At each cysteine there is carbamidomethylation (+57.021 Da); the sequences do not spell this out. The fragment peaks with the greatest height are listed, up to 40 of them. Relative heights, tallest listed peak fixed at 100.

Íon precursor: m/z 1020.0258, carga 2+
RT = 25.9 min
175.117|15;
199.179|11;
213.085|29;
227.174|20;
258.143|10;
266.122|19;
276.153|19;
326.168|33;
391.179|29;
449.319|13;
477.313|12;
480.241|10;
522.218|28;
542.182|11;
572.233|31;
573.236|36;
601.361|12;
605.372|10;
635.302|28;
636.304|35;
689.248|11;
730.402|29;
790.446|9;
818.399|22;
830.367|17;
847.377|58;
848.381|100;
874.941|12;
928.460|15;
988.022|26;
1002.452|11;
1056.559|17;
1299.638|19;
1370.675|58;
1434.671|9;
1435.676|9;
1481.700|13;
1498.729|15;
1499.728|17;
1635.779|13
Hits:
  ILIHQANEKM[+15.9949]DEAIIER (prob. 90%)
Modified residues: oxidation on M10
Molecular formula: C87H147N25O29S
Mass error: -7.2 ppm
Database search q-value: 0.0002
Taxon: Flavobacterium johnsoniae
Residues the ladder does not order: I3-H4, A6-N7, E8-D11, A13-E16
Assigned peaks:
ion	m/z
y1	175.117
a2	199.179
b2	227.174
a4	449.319
b4	477.313
y5	601.361
b5	605.372
y6	730.402
b7	790.446
y8-CH4SO	928.460
precursor-CH4SO 2+	988.022
y9-CH4SO	1056.559
y11-CH4SO	1299.638
y12-CH4SO	1370.675
y12	1434.671
y12 M+1	1435.676
y13-CH4SO	1498.729
y13-CH4SO M+1	1499.728

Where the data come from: Sample organism: Flavobacterium johnsoniae UW101. Digest: trypsin. Measurements were performed with Orbitrap Fusion Lumos as the instrument.